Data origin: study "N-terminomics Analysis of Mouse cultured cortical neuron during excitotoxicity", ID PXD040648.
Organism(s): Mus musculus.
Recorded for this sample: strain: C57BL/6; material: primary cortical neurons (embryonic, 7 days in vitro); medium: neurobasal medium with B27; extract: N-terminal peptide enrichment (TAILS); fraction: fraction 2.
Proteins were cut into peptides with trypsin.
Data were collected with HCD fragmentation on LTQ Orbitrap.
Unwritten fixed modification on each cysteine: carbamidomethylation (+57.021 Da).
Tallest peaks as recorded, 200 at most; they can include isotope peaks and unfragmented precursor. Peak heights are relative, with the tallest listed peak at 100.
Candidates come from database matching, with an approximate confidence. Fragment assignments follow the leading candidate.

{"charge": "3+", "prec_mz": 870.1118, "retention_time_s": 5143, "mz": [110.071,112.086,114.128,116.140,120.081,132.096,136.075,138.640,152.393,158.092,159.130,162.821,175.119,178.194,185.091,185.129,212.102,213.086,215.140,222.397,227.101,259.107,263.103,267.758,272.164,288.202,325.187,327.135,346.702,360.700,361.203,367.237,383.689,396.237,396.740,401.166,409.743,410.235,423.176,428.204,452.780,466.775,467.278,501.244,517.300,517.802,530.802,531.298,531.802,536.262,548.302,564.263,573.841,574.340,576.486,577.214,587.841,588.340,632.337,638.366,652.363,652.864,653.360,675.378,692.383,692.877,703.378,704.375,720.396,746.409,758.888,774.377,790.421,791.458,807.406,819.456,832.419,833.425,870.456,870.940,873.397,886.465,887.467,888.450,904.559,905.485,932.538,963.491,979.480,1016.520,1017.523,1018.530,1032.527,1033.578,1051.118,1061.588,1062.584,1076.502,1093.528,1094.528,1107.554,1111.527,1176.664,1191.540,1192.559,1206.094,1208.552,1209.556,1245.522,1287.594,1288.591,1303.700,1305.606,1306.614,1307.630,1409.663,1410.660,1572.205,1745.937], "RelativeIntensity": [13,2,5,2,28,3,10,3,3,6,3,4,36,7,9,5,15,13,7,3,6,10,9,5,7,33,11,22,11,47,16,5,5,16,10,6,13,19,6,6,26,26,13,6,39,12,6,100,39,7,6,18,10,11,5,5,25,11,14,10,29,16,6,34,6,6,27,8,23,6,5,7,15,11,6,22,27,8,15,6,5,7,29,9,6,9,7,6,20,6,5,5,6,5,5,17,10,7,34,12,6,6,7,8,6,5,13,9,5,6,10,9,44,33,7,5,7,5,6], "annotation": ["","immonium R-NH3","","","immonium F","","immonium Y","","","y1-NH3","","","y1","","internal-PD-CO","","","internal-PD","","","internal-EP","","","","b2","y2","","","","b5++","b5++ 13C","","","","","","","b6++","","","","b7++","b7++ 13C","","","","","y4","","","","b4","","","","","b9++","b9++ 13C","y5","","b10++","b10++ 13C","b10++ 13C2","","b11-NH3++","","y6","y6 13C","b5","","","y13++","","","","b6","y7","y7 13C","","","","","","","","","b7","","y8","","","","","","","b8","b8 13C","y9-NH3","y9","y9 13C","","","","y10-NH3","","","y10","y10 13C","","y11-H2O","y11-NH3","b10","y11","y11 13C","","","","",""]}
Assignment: [Dimethyl]-KDYEK[Dimethyl]VLELEPDNFEATNELR, 0.90
Elemental formula: C116H182N28O40 | Intensity explained: 56% | Protein: RNA polymerase II-associated protein 3 (Rpap3, Q9D706) | Residues: 223-243 | Precursor neutral mass: 2607.314 Da | Stretches of unproven order: K1-D2, Y3-E4, N18-E19